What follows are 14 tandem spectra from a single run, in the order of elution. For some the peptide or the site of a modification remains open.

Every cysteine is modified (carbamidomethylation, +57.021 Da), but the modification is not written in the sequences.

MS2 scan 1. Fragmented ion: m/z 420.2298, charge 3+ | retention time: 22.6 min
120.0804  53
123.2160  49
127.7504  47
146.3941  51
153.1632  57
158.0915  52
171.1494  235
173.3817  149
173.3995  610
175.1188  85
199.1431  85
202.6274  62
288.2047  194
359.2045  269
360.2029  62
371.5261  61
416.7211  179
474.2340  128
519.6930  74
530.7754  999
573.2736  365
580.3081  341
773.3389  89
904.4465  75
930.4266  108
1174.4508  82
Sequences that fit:
* VVIDDSRGEIR 99%
Elemental formula: C52H91N17O19
Precursor mass error: -0.1 ppm
Matched intensity: 59%
Protein: KDP operon transcriptional regulatory protein KdpE (kdpE2, A0A0D8FT27)
Stretches of unproven order: S6-E9
Marked peaks:
530.7754 y9++
580.3081 y10++
359.2045 y6++
171.1494 a2
288.2047 y2
416.7211 y7++
474.2340 y8++
930.4266 y8-NH3
199.1431 b2
175.1188 y1
158.0915 y1-NH3

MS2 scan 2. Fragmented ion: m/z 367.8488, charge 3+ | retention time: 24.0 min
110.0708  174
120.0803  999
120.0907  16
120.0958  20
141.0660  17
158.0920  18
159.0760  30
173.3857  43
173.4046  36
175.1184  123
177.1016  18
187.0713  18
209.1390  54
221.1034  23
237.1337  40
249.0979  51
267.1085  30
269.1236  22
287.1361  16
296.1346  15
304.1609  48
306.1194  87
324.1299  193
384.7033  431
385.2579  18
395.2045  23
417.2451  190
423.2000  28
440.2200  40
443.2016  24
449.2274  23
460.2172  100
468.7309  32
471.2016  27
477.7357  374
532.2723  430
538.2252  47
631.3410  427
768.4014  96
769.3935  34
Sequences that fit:
* FGEHVDIER 99%
Elemental formula: C48H72N14O16
Precursor mass error: -0.5 ppm
Matched intensity: 91%
Protein: 5,6-dimethylbenzimidazole synthase (bluB, A0A0D8FWG3)
Stretches of unproven order: none
Marked peaks:
120.0803 imm(F)
384.7033 y6++
532.2723 y4
631.3410 y5
477.7357 y8++
324.1299 GEH internal
417.2451 y3
110.0708 imm(H)
175.1184 y1
768.4014 y6
306.1194 GEH-H2O internal
209.1390 HV-CO internal
249.0979 EH-H2O internal
304.1609 y2
237.1337 HV internal
440.2200 y7-H2O++
468.7309 y8-H2O++
159.0760 GE-CO internal
267.1085 EH internal
423.2000 GEHV internal
471.2016 b4
443.2016 a4
449.2274 y7++
158.0920 y1-NH3
187.0713 GE internal
177.1016 a2
287.1361 y2-NH3

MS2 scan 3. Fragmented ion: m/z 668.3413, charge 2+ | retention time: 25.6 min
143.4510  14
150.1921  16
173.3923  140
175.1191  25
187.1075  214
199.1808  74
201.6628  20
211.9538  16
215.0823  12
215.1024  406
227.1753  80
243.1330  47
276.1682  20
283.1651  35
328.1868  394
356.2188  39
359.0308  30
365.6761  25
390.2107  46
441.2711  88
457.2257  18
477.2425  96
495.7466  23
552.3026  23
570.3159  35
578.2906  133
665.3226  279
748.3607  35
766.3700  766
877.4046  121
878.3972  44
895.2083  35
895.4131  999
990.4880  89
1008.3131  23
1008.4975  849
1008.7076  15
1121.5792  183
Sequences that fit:
* DVILETSTSNTR 99%
Elemental formula: C54H94N16O23
Precursor mass error: +0.2 ppm
Matched intensity: 92%
Protein: Cysteine-rich secretory protein family protein (FEAC_13360, A0A0D8FV72)
Stretches of unproven order: D1-V2
Marked peaks:
895.4131 y8
1008.4975 y9
766.3700 y7
215.1024 b2
328.1868 b3
665.3226 y6
187.1075 a2
1121.5792 y10
578.2906 y5
877.4046 y8-H2O
477.2425 y4
990.4880 y9-H2O
441.2711 b4
227.1753 IL internal
199.1808 IL-CO internal
243.1330 LE internal
390.2107 y3
356.2188 ILE internal
748.3607 y7-H2O
570.3159 b5
175.1191 y1
495.7466 y9-H2O++
552.3026 b5-H2O
276.1682 y2

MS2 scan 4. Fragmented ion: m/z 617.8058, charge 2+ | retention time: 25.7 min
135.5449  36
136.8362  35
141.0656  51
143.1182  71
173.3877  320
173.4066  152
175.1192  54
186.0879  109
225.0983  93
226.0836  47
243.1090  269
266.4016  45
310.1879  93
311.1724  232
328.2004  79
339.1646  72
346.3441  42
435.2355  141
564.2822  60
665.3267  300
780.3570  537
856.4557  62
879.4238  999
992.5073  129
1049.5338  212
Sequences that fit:
* ANGIVDTEPYR 99%
Elemental formula: C53H83N15O19
Precursor mass error: -1.6 ppm
Matched intensity: 71%
Protein: Phosphoserine aminotransferase (serC, A0A0D8FYL1)
Stretches of unproven order: A1-N2, P9-Y10
Marked peaks:
879.4238 y7
780.3570 y6
665.3267 y5
243.1090 b3
1049.5338 y9
435.2355 y3
992.5073 y8
186.0879 b2
225.0983 b3-H2O
339.1646 b4-NH3
564.2822 y4
175.1192 y1
226.0836 b3-NH3

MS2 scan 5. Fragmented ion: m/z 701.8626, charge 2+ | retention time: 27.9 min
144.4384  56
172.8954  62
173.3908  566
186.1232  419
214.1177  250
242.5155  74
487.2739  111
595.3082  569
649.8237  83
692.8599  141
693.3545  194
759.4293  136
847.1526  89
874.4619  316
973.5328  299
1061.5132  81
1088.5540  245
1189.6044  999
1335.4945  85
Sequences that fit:
* NVTDVDDDILRK 90%
Elemental formula: C58H99N17O23
Precursor mass error: +0.5 ppm
Matched intensity: 77%
Protein: L-cysteine:1D-myo-inositol 2-amino-2-deoxy-alpha-D-glucopyranoside ligase (mshC, A0A0D8FY50)
Stretches of unproven order: N1-V2, D7-K12
Marked peaks:
1189.6044 y10
595.3082 y10++
186.1232 a2
874.4619 y7
973.5328 y8
214.1177 b2
1088.5540 y9
693.3545 precursor-NH3++
692.8599 precursor-H2O++
759.4293 y6
487.2739 y8++

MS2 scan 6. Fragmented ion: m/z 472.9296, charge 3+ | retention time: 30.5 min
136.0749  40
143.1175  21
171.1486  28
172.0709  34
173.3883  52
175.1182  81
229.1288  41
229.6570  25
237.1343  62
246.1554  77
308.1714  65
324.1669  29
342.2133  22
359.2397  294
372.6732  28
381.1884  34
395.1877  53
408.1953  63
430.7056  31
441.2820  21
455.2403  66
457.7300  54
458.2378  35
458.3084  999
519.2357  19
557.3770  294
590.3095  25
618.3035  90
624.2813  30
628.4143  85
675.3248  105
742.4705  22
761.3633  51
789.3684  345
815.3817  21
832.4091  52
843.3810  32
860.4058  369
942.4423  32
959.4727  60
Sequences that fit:
* VHAFYGNAVVLAR 99%
Elemental formula: C66H101N19O16
Precursor mass error: -0.3 ppm
Matched intensity: 88%
Protein: glycine dehydrogenase (aminomethyl-transferring) (gcvPB, A0A0D8FXH1)
Stretches of unproven order: V1-H2
Marked peaks:
458.3084 y4
860.4058 b8
789.3684 b7
359.2397 y3
557.3770 y5
675.3248 b6
618.3035 b5
628.4143 y6
175.1182 y1
246.1554 y2
455.2403 b4
308.1714 b3
237.1343 b2
959.4727 b9
395.1877 b7++
832.4091 a8
229.1288 y2-NH3
136.0749 imm(Y)
172.0709 GN internal
843.3810 b8-NH3
942.4423 b9-NH3
430.7056 b8++
590.3095 a5
229.6570 y4++
342.2133 y3-NH3
441.2820 y4-NH3
519.2357 HAFY internal

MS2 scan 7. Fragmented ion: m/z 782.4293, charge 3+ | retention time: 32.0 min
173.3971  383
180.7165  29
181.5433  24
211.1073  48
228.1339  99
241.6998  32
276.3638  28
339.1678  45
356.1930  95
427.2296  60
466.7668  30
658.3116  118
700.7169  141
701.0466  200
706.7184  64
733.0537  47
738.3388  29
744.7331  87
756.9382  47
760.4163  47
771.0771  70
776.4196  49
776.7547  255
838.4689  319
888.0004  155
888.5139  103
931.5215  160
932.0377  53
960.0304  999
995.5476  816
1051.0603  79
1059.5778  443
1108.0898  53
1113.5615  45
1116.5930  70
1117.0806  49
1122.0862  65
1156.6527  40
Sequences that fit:
* LNQAGSVYVTRPSLVHYIATR 98%
Elemental formula: C105H169N31O30
Precursor mass error: +0.4 ppm
Matched intensity: 66%
Protein: Quinone oxidoreductase 1 (qorA, A0A0D8FQQ3)
Stretches of unproven order: V9-R11, P12-V15, H16-R21
Marked peaks:
960.0304 y17++
995.5476 y18++
838.4689 y14++
776.7547 precursor-NH3+++
931.5215 y16++
888.0004 y15++
228.1339 b2
356.1930 b3
744.7331 y20+++
1051.0603 y19-NH3++
1116.5930 y20++
706.7184 y19+++
427.2296 b4
1108.0898 y20-NH3++
776.4196 precursor-H2O+++
211.1073 b2-NH3
760.4163 y6
756.9382 y13++
339.1678 b3-NH3
1156.6527 y10

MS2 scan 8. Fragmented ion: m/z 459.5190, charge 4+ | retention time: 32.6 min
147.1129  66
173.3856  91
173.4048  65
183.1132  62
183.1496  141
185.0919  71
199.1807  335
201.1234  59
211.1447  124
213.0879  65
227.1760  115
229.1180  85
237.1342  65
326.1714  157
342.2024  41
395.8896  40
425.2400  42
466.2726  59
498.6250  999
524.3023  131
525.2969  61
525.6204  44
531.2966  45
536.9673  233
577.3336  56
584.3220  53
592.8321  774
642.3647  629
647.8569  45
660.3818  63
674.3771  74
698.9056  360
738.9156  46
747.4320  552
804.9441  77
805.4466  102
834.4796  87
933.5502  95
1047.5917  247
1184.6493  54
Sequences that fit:
* ILDPLVHNVTRPLGYK 99%
Elemental formula: C85H139N23O22
Precursor mass error: +0.2 ppm
Matched intensity: 93%
Protein: Glucose-6-phosphate 1-dehydrogenase (zwf2, A0A0D8FTF9)
Stretches of unproven order: T10-R11, P12-Y15
Marked peaks:
498.6250 y13+++
592.8321 y10++
642.3647 y11++
747.4320 y13++
698.9056 y12++
199.1807 a2
1047.5917 y9
536.9673 y14+++
326.1714 LDP internal
183.1496 PL-CO internal
524.3023 y9++
211.1447 PL internal
227.1760 b2
805.4466 y14++ M+1
933.5502 y8
834.4796 y7
229.1180 LD internal
804.9441 y14++
185.0919 DP-CO internal
147.1129 y1
213.0879 DP internal
237.1342 VH internal
660.3818 PLVHNV internal
183.1132 VT-H2O internal
466.2726 y12+++
201.1234 VT internal
577.3336 y5
1184.6493 y10
584.3220 y10-NH3++
738.9156 y13-NH3++
425.2400 DPLV internal
342.2024 b3

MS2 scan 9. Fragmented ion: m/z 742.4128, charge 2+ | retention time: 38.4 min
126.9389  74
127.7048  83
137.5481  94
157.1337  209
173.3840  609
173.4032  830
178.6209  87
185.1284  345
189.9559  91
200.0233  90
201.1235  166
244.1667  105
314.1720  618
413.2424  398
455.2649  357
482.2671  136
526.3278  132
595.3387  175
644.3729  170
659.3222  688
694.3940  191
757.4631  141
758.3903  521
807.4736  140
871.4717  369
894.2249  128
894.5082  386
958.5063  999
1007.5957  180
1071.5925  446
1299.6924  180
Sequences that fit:
* AIEVLSLVGM(+15.99)PNPK 99%
Elemental formula: C66H114N16O20S
Precursor mass error: -0.4 ppm
Matched intensity: 70%
Protein: Glutathione import ATP-binding protein GsiA (gsiA2, A0A0D8FYC1)
Stretches of unproven order: A1-I2, G9-M10, P11-N12, P13-K14
Marked peaks:
958.5063 y9
659.3222 y6
314.1720 b3
758.3903 y7
1071.5925 y10
413.2424 b4
894.5082 y9-CH4SO
871.4717 y8
455.2649 y4
185.1284 b2
157.1337 a2
694.3940 y7-CH4SO
1299.6924 y12
1007.5957 y10-CH4SO
201.1235 LS internal
807.4736 y8-CH4SO
526.3278 b5
244.1667 y2

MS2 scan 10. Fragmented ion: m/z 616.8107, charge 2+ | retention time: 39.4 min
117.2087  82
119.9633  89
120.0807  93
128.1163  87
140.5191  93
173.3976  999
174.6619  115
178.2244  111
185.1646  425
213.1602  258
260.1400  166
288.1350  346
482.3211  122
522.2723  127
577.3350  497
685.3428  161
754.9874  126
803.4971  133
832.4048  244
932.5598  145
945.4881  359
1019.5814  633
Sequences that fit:
* TWLFYTM(+15.99)VR 99%
Elemental formula: C59H85N13O14S
Precursor mass error: +0.7 ppm
Matched intensity: 28%
Protein: Valine--tRNA ligase (valS, A0A0D8FVX9)
Stretches of unproven order: T1-W2, T6-R9
Marked peaks:
945.4881 y7
288.1350 b2
832.4048 y6
260.1400 a2
685.3428 y5
522.2723 y4
120.0807 imm(F)

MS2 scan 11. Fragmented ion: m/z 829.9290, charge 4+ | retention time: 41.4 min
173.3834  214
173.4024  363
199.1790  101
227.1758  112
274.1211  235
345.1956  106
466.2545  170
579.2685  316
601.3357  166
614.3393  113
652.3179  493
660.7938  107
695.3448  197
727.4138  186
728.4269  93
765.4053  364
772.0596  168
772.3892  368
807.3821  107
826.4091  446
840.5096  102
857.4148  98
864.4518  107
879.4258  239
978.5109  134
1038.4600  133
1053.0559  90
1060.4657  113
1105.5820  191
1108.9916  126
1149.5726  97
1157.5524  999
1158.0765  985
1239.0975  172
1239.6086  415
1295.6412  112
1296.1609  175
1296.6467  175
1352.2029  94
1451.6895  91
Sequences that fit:
* MAAVGALLLYPDNTVQHCGITLNVIGEPGHR 90%
Elemental formula: C145H234N42O43S2
Precursor mass error: +0.4 ppm
Matched intensity: 54%
Protein: Hyaluronan synthase (hyaD2, A0A0D8FWF3)
Stretches of unproven order: M1-A3, V4-L7, P11-L22, G26-E27, P28-R31
Marked peaks:
1157.5524 y21++
652.3179 y6
826.4091 y22+++
1239.6086 y22++ M+1
772.3892 y21+++ M+1
765.4053 y7
274.1211 b3
727.4138 b8
1239.0975 y22++
466.2545 y4
772.0596 y21+++
978.5109 y9
614.3393 b7
1295.6412 y23++
227.1758 LL internal
864.4518 y8
840.5096 b9
199.1790 LL-CO internal
1352.2029 y24++

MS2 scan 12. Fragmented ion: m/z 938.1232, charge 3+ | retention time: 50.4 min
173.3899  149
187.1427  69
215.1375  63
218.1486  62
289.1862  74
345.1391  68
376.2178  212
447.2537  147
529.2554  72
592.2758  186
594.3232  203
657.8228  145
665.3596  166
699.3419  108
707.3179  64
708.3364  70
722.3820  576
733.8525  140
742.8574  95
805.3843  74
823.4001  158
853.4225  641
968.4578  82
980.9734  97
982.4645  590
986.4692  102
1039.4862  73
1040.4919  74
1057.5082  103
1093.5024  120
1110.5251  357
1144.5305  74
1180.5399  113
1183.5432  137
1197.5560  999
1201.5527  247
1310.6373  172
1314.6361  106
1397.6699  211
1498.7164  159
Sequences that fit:
* TLTFNM(+15.99)VYASGLTSLSQEMGAFASAAK 99%
Elemental formula: C123H194N30O41S2
Precursor mass error: +0.7 ppm
Matched intensity: 85%
Protein: Bacterial extracellular solute-binding protein (FEAC_09250, A0A0D8FVB3)
Stretches of unproven order: T1-L2, T3-V7, A26-K27
Marked peaks:
1197.5560 y12
853.4225 y9
982.4645 y10
722.3820 y8
1110.5251 y11
1201.5527 b11
376.2178 y4
1397.6699 y14
594.3232 y6
1310.6373 y13
665.3596 y7
1498.7164 y15
823.4001 b7
447.2537 y5
1183.5432 b11-H2O
1093.5024 y11-NH3
699.3419 y14++
1314.6361 b12
1057.5082 b9
986.4692 b8
968.4578 b8-H2O
289.1862 y3
805.3843 b7-H2O
1040.4919 b9-H2O M+1
1144.5305 b10
1039.4862 b9-H2O
187.1427 a2
345.1391 SQE internal
215.1375 b2
218.1486 y2

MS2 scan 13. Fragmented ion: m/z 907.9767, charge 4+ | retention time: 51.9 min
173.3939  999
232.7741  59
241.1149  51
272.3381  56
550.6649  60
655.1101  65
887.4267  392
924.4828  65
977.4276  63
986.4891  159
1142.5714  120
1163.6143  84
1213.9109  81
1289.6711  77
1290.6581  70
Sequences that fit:
* EIVAAYGTNIAISPTIAGDLQQIFGVVPNGAEGSQK 60%
Marked peaks:
887.4267 y9
986.4891 y10
1142.5714 y12
1163.6143 y23++
1289.6711 y13
1290.6581 y26-NH3++

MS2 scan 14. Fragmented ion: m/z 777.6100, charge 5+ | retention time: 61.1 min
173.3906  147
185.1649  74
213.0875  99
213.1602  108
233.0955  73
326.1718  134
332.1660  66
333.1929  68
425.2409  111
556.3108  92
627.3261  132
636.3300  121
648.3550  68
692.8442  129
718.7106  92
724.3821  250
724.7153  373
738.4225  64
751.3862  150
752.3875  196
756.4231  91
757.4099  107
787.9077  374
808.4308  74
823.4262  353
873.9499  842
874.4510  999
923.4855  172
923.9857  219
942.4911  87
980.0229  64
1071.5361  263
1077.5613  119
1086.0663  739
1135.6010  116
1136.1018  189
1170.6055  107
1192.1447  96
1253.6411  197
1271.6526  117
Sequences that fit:
* TGINGLSIADEVTMVIVPDLVTAATRPDGTIDLAMWK 90%
Elemental formula: C171H283N43O55S2
Precursor mass error: +0.6 ppm
Matched intensity: 89%
Protein: Phage tail sheath protein (FEAC_28460, A0A0D8FR14)
Stretches of unproven order: T1-L6, S7-I8, A9-D10, M14-V15, P18-D19, T25-D32, L33-M35, W36-K37
Marked peaks:
874.4510 y16++ M+1
873.9499 y16++
1086.0663 y20++
787.9077 y14++
724.7153 y20+++ M+1
823.4262 y15++
1071.5361 b11
724.3821 y20+++
923.9857 y17++ M+1
1253.6411 b13-H2O
752.3875 y13++
1136.1018 y21++ M+1
923.4855 y17++
326.1718 PDL internal
1077.5613 y20-NH3++
1271.6526 b13
1135.6010 y21++
425.2409 IVPD internal
213.1602 VI internal
1170.6055 b12
757.4099 y21+++
213.0875 PD internal
1192.1447 y22++
556.3108 b6
756.4231 b8
942.4911 b10
185.1649 VI-CO internal
233.0955 TM internal
648.3550 y5
333.1929 y2
332.1660 VTM internal
980.0229 y18++
738.4225 b8-H2O

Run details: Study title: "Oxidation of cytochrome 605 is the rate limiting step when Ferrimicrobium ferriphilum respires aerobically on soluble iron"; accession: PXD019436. Biological source: Ferrimicrobium acidiphilum DSM 19497. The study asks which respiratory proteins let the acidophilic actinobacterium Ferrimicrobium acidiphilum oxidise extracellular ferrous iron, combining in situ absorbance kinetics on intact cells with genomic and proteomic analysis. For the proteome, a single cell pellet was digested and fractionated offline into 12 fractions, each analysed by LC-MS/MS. Conditions of this sample: run type: fraction series; strain: DSM 19497; material: cells; fraction: basic reverse phase fraction 04. Protein cleavage by trypsin. Instrument and fragmentation method: Orbitrap Fusion, HCD.